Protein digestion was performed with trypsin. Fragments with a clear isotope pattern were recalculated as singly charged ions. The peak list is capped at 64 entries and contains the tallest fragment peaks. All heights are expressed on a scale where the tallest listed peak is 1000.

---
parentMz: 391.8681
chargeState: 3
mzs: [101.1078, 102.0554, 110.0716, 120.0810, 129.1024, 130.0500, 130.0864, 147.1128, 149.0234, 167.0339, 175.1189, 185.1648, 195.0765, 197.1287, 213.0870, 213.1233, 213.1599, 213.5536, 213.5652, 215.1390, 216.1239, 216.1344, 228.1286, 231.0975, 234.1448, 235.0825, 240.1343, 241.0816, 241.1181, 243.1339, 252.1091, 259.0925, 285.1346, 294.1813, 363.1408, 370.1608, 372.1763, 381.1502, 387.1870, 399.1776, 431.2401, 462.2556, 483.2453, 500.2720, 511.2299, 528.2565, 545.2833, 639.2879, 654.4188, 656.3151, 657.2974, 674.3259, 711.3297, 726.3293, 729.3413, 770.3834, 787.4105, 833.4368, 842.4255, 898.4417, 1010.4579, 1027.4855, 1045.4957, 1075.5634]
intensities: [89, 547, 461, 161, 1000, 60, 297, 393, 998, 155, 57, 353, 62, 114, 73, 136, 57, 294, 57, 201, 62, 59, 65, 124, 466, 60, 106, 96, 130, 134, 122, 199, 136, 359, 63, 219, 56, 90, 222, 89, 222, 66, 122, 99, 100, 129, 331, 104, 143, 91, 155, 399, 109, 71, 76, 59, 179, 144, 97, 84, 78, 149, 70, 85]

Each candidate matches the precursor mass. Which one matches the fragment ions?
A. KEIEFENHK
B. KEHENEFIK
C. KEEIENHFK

C. Counting the matched b and y ions gives 5 for A, 3 for B and 11 for C.

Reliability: very high, 99%
Fragment assignments:
m/z 101.11: a1
m/z 102.06: immonium E
m/z 110.07: immonium H
m/z 120.08: immonium F
m/z 129.10: y1-H2O
m/z 130.09: y1-NH3
m/z 147.11: y1
m/z 215.14: int(EI-CO)
m/z 216.12: y3++
m/z 231.10: int(EE-CO)
m/z 240.13: b2-H2O
m/z 241.08: int(EE-H2O)
m/z 241.12: b2-NH3
m/z 243.13: int(EI)
m/z 252.11: int(NH)
m/z 259.09: int(EE)
m/z 285.13: int(HF)
m/z 294.18: y2
m/z 363.14: int(ENH-H2O)
m/z 370.16: b3-NH3
m/z 372.18: int(EEI)
m/z 381.15: int(ENH)
m/z 387.19: b3
m/z 399.18: int(NHF)
m/z 431.24: y3
m/z 483.25: b4-NH3
m/z 500.27: b4
m/z 528.26: y4-NH3
m/z 545.28: y4
m/z 656.32: y5-H2O
m/z 657.30: y5-NH3
m/z 674.33: y5
m/z 726.33: b6-NH3
m/z 770.38: y6-NH3
m/z 787.41: y6
m/z 898.44: y7-H2O
m/z 1010.46: b8-NH3
m/z 1027.49: b8
m/z 1045.50: y8